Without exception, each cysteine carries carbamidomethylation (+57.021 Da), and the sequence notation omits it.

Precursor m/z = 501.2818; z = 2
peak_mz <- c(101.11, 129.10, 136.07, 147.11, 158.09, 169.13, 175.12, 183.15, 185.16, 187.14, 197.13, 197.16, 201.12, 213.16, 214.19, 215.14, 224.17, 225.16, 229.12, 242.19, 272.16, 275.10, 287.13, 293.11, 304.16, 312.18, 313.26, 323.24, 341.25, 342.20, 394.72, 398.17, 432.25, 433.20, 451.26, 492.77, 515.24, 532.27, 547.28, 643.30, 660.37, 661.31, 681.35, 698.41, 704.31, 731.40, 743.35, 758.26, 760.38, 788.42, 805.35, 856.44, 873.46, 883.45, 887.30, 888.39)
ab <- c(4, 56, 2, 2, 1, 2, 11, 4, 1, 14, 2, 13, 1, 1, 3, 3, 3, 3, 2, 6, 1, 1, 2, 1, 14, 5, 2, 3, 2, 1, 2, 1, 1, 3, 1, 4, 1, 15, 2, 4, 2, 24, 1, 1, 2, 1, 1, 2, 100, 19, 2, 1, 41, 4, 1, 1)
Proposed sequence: KIVEVEER
ID confidence: near certain
Not ruled out: nothing close
Modified residues: none | Calculated monoisotopic mass: 1000.5553 Da | Precursor error: -6.2 ppm | Share of listed intensity explained: 63% | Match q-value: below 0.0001 | Stretches of unproven order: none
Marked peaks:
a1+ 101.11
y1-NH3+ 158.09
y1+ 175.12
int(IV-CO) 185.16
int(VE-CO) 201.12
int(IV) 213.16
a2+ 214.19
b2-H2O+ 224.17
b2-NH3+ 225.16
int(VE) 229.12
b2+ 242.19
y2-NH3+ 287.13
y2+ 304.16
a3+ 313.26
b3-H2O+ 323.24
b3+ 341.25
int(IVE) 342.20
y3+ 433.20
p-NH3++ 492.77
y4-NH3+ 515.24
y4+ 532.27
y5-H2O+ 643.30
y5+ 661.31
b6+ 698.41
y6-NH3+ 743.35
y6+ 760.38
y7-NH3+ 856.44
y7+ 873.46

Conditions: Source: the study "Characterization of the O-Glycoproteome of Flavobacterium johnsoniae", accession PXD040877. Sample organism: Flavobacterium johnsoniae UW101. Peptides were produced with trypsin as the protease. The experiment used Orbitrap Fusion Lumos as its mass spectrometer.